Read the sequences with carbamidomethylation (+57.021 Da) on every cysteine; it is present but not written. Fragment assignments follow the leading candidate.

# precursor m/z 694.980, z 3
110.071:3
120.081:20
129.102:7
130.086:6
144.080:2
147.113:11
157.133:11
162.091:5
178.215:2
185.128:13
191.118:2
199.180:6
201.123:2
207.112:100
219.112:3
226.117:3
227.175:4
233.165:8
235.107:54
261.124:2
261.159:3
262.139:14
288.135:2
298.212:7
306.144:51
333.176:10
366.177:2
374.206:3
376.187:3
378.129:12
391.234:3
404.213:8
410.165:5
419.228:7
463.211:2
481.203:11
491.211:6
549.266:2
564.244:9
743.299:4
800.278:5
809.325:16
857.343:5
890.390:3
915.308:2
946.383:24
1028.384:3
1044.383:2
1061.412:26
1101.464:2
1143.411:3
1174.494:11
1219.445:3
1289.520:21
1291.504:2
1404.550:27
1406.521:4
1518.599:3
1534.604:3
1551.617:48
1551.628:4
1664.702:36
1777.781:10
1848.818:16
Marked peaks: 147.113 is y1 +K, 262.139 is y2 +D, 333.176 is y3 +A, 404.213 is y4 +A, 564.244 is y5 +C, 809.325 is y7 +NM, 946.383 is y8 +H, 1061.412 is y9 +D, 1174.494 is y10 +I, 1289.520 is y11 +D, 1404.550 is y12 +D, 1551.617 is y13 +F, 1664.702 is y14 +L, 1777.781 is y15 +L, 1848.818 is y16 +A, 235.107 is b2 +SF, 306.144 is b3 +A, 419.228 is b4 +L, 129.102 is y1-H2O, 130.086 is y1-NH3, 1044.383 is y9-NH3, 1534.604 is y13-NH3, 288.135 is b3-H2O, 207.112 is a2, 391.234 is a4, 157.133 is internal AL-CO, 185.128 is internal AL, 191.118 is internal FA-CO, 199.180 is internal LL-CO, 219.112 is internal FA, 227.175 is internal LL, 233.165 is internal LF-CO, 261.159 is internal LF, 298.212 is internal ALL, 366.177 is internal IDH, 376.187 is internal LFD, 378.129 is internal FDD, 481.203 is internal DIDH, 491.211 is internal LFDD, 110.071 is Imm-H, 120.081 is Imm-F
Sequence: SFALLFDDIDHNMCAADK
Confidence: high, 99%
Competing matches: none in contention
Mods: only the fixed ones | Elemental formula: C90H135N23O30S2 | Matched intensity: 90% | Bonds covered: 15 of 17 | Observed mass: 2081.918 Da

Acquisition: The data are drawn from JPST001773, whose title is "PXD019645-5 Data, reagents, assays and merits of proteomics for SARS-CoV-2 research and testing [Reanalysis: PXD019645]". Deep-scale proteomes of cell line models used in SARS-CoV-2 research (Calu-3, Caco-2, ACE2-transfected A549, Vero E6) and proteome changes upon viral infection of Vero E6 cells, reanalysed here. Digest: trypsin. Measured on Orbitrap Fusion Lumos.